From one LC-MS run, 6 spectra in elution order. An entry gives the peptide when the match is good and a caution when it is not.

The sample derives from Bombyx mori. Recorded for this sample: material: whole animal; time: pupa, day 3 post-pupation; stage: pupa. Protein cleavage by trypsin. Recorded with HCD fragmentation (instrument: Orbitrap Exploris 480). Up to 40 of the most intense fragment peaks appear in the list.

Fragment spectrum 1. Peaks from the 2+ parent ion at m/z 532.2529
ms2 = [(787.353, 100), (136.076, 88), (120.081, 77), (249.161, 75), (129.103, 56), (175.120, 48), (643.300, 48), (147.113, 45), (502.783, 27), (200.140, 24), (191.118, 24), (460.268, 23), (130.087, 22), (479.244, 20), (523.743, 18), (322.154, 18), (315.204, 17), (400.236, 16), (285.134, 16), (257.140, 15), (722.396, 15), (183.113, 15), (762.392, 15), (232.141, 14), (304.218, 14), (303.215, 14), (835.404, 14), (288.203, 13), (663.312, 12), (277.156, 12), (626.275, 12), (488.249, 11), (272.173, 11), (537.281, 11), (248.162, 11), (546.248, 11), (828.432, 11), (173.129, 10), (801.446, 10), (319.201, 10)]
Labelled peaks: 175.12 -> y1 +R; 546.25 -> y4 +PNC[Carbamidomethyl]; 643.30 -> y5 +P; 322.15 -> y5²⁺; 787.35 -> y7 +GS; 277.16 -> b2 +YI; 626.28 -> y5-NH3; 249.16 -> a2; 523.74 -> p-NH3²⁺; 136.08 -> immonium Y
Best hit: YIGSPPNC[Carbamidomethyl]R
Confidence: 35%
Lower-ranked matches: YLGSPPNC[Carbamidomethyl]R, 35%

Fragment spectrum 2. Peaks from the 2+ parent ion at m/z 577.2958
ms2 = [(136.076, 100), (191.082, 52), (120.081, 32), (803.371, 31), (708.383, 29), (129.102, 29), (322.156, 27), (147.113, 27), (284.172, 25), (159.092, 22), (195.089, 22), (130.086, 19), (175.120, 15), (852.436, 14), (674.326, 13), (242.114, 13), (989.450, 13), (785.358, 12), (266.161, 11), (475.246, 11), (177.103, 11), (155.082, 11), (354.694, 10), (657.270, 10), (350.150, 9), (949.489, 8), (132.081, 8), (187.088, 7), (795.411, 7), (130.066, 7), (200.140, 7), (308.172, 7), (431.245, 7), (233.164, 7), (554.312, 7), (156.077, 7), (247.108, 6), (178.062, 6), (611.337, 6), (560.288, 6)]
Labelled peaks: 175.12 -> y1 +R; 554.31 -> y5; 611.34 -> y6 +G; 708.38 -> y7 +P; 354.69 -> y7²⁺; 795.41 -> y8 +S; 852.44 -> y9 +G; 949.49 -> y10 +P; 475.25 -> y10²⁺; 187.09 -> b2-H2O; 177.10 -> a2; 242.11 -> internal PGS; 120.08 -> immonium F
Best hit: GFPGSPGPQGPR
Confidence: 90%
Lower-ranked matches: n/a
Looks chimeric with: YWENEFHK, charge 2, m/z 576.76; its peaks: 147.11 -> y1; 284.17 -> y2; 350.15 -> b2; 431.25 -> y3; 560.29 -> y4; 674.33 -> y5; 803.37 -> y6; 989.45 -> y7

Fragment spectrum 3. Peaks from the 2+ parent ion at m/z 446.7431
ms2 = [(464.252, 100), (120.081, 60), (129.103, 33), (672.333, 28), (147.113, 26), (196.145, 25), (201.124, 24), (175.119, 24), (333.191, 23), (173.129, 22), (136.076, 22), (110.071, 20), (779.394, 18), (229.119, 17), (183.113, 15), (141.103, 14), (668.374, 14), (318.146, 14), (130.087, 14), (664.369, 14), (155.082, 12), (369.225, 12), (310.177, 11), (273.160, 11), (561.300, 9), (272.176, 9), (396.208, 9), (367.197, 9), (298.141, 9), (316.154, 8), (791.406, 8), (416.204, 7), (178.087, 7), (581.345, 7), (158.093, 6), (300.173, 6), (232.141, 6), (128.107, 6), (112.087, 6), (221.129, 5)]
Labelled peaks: 147.11 -> y1 +K; 310.18 -> y2 +Y; 367.20 -> y3 +G; 464.25 -> y4 +P; 664.37 -> y6 +SI; 779.39 -> y7 +D; 229.12 -> b2 +LD; 316.15 -> b3 +S; 129.10 -> y1-H2O; 130.09 -> y1-NH3; 298.14 -> b3-H2O; 201.12 -> a2; 318.15 -> internal PGY; 136.08 -> immonium Y
Best hit: LDSIPGYK
Confidence: 98%
Lower-ranked matches: n/a

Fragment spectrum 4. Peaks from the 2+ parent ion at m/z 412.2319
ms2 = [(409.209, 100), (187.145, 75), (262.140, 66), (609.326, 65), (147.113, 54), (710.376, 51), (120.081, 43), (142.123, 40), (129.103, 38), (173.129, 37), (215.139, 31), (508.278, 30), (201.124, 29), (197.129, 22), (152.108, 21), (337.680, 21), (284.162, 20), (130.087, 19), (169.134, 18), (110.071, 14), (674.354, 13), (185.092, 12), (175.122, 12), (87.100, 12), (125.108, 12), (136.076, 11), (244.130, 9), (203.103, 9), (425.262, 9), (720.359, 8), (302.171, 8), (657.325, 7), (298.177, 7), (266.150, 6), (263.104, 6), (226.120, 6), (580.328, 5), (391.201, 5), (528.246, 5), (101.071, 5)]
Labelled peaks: 147.11 -> y1 +K; 262.14 -> y2 +D; 409.21 -> y3 +F; 508.28 -> y4 +V; 609.33 -> y5 +T; 710.38 -> y6 +T; 215.14 -> b2 +LT; 129.10 -> y1-H2O; 130.09 -> y1-NH3; 244.13 -> y2-H2O; 391.20 -> y3-H2O; 197.13 -> b2-H2O; 298.18 -> b3-H2O; 187.15 -> a2; 173.13 -> internal TV-CO; 185.09 -> internal TT-H2O; 201.12 -> internal TV; 203.10 -> internal TT; 263.10 -> internal FD; 284.16 -> internal TTV-H2O; 302.17 -> internal TTV; 120.08 -> immonium F
Best hit: LTTVFDK
Confidence: 98%
Lower-ranked matches: n/a

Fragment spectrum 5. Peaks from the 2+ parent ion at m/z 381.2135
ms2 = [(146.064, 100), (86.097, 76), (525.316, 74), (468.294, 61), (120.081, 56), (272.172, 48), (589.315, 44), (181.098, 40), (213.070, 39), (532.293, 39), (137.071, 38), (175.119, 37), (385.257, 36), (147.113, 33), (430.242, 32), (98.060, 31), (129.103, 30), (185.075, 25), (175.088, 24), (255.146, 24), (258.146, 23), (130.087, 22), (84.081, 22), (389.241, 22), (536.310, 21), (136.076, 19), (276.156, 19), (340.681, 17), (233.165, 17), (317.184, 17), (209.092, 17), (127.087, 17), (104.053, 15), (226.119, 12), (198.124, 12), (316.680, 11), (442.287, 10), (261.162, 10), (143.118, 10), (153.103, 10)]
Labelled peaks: no ion series assigned
Best hit: no reliable match

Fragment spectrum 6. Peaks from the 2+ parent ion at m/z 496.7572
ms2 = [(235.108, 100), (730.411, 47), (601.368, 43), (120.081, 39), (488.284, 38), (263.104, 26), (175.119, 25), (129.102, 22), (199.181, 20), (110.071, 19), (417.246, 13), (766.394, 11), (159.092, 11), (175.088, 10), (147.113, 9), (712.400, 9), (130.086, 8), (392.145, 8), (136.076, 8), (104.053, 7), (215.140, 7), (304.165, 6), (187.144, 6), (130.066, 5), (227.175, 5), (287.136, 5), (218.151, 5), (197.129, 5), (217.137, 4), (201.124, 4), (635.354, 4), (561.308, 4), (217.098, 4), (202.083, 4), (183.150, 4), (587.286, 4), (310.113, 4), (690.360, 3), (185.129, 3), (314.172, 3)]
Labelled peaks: 175.12 -> y1 +R; 304.17 -> y2 +E; 417.25 -> y3 +I; 488.28 -> y4 +A; 601.37 -> y5 +L; 730.41 -> y6 +E; 263.10 -> b2 +DF; 392.15 -> b3 +E; 287.14 -> y2-NH3; 712.40 -> y6-H2O; 235.11 -> a2; 185.13 -> internal LA; 314.17 -> internal ELA; 120.08 -> immonium F
Best hit: DFELAIER
Confidence: 95%
Lower-ranked matches: n/a